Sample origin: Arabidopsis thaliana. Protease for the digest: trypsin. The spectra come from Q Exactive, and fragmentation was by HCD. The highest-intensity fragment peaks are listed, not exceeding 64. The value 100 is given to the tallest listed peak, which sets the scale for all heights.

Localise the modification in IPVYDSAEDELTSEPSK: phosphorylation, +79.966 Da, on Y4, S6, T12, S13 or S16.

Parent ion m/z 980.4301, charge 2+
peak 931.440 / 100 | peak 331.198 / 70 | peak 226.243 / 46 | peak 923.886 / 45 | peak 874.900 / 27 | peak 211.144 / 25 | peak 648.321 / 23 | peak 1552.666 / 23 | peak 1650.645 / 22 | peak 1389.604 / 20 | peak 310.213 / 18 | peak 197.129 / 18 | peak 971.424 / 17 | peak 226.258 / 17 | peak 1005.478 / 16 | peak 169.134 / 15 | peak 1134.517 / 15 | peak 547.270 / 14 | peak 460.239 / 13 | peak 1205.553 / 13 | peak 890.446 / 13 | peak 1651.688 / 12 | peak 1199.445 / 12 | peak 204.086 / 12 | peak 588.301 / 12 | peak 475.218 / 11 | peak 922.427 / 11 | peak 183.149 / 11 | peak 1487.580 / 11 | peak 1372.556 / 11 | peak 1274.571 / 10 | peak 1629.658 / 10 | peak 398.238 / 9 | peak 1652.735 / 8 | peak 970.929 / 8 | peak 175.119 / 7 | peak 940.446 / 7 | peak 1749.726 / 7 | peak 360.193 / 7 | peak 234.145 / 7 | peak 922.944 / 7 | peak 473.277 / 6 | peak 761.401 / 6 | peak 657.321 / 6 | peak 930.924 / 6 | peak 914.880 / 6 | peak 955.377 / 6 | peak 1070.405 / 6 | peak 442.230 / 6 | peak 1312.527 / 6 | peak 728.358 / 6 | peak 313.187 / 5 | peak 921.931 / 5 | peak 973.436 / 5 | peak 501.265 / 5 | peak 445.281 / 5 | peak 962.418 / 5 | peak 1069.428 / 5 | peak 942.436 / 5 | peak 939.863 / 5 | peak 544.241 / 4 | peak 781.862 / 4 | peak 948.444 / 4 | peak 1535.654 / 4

Ion evidence (b5 at 588.301, y12 at 1372.556 and y13 at 1487.580) fits S6, not Y4. The site that agrees with y6 at 648.321, y9 at 1005.478 and y10 at 1134.517 is S6 and not T12. The ion evidence from y6 at 648.321, y9 at 1005.478 and y10 at 1134.517 matches a modified S6 and not a modification on S13. The modification resides on S6; written in full, IPVYDS(+79.97)AEDELTSEPSK.

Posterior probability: 0.99
What each peak is:
234.145 → y2
331.198 → y3
460.239 → y4
547.270 → y5
648.321 → y6
761.401 → y7
890.446 → y8
1005.478 → y9
1134.517 → y10
1205.553 → y11
1372.556 → y12
1487.580 → y13
1650.645 → y14
1749.726 → y15
923.886 → y16++
211.144 → b2
310.213 → b3
473.277 → b4
588.301 → b5
955.377 → b8
1070.405 → b9
1199.445 → b10
1312.527 → b11
1629.658 → b14
313.187 → y3-H2O
442.230 → y4-H2O
1274.571 → y12-H3PO4
1389.604 → y13-H3PO4
1552.666 → y14-H3PO4
874.900 → y16-H3PO4++
914.880 → y16-H2O++
657.321 → b6-H3PO4
728.358 → b7-H3PO4
183.149 → a2
445.281 → a4
931.440 → prec-H3PO4++
971.424 → prec-H2O++
169.134 → int. PV-CO
197.129 → int. PV
360.193 → int. PVY
475.218 → int. PVYD